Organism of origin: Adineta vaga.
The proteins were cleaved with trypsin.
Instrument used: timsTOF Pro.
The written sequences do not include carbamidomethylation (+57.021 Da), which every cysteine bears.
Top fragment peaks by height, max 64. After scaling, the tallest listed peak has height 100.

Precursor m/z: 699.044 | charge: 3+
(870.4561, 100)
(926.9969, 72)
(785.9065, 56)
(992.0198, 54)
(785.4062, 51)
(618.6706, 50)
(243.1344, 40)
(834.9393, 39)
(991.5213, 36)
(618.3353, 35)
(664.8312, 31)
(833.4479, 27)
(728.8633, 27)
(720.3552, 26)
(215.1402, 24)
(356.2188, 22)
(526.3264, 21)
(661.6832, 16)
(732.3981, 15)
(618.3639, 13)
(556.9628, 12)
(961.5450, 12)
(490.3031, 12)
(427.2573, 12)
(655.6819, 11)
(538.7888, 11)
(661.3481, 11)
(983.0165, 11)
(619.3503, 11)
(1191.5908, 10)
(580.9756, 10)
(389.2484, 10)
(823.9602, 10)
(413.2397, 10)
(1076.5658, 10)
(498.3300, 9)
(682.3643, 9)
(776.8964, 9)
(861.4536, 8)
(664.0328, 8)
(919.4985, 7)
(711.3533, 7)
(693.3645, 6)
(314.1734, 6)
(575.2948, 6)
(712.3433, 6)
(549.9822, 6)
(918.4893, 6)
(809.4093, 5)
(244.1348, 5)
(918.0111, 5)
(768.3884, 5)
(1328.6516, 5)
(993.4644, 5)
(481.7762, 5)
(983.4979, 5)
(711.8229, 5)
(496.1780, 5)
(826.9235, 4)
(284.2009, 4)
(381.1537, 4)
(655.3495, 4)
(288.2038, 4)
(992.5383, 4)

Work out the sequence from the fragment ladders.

Precursor m/z = 699.044, charge = 3+, neutral mass = 2094.110 Da.

For the y series, read from the C-terminus and start from water plus a proton (19.018):
y2 288.2038: +269.1860 = a mass that would fit L/I + R
y3 389.2484: +101.0446 = T
y4 490.3031: +101.0547 = T
y5 618.3639: +128.0608 = Q
y6 732.3981: +114.0342 = N
y7 833.4479: +101.0498 = T
y8 961.5450: +128.0971 = K
y9 1076.5658: +115.0208 = D
y10 1191.5908: +115.0250 = D
y11 1328.6516: +137.0608 = H
Step from the final y ion to the whole peptide (MH+): 766.47 = a stretch of undetermined residues

With a proton (1.007) as the starting point, the b ladder from the N-terminus reads:
b2 243.1344: +242.1271 = a mass that would fit E + L/I, or K + N
b3 356.2188: +113.0844 = L/I
b4 427.2573: +71.0385 = A
b5 526.3264: +99.0691 = V

b 526.3264 plus y 1328.6516 differs from the neutral mass plus two protons by 241.15 = a mass that would fit L/I + Q

Putting the steps together: <gap 242.1271>LAV<gap 241.15>HDDKTNQTT<gap 269.1860>. This is not a full sequence. I and L are not distinguished.

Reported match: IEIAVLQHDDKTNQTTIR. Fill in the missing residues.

242.1271 = IE (calculated 242.127)
241.15 = LQ (calculated 241.143)
269.1860 = IR (calculated 269.185)
Total: 2094.107 Da calculated, 2094.110 Da from the precursor.

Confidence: 99%
Peak assignments: 215.1402: a2, 243.1344: b2, 288.2038: y2, 314.1734: internal-EIA, 356.2188: b3, 381.1537: internal-QHD, 389.2484: y3, 413.2397: internal-EIAV, 427.2573: b4, 490.3031: y4, 496.1780: internal-QHDD, 498.3300: a5, 526.3264: b5, 538.7888: y9++, 618.3353: y16+++, 618.3639: y5, 618.6706: y16+++ 13C, 661.3481: y17+++, 661.6832: y17+++ 13C, 664.8312: y11++, 682.3643: b12++, 693.3645: precursor-NH3+++, 720.3552: y12-NH3++, 728.8633: y12++, 732.3981: y6, 776.8964: y13-NH3++, 785.4062: y13++, 785.9065: y13++ 13C, 833.4479: y7, 834.9393: y14++, 861.4536: y15-H2O++, 870.4561: y15++, 918.4893: y16-NH3++, 926.9969: y16++, 961.5450: y8, 983.0165: y17-NH3++, 991.5213: y17++, 992.0198: y17++ 13C, 1076.5658: y9, 1191.5908: y10, 1328.6516: y11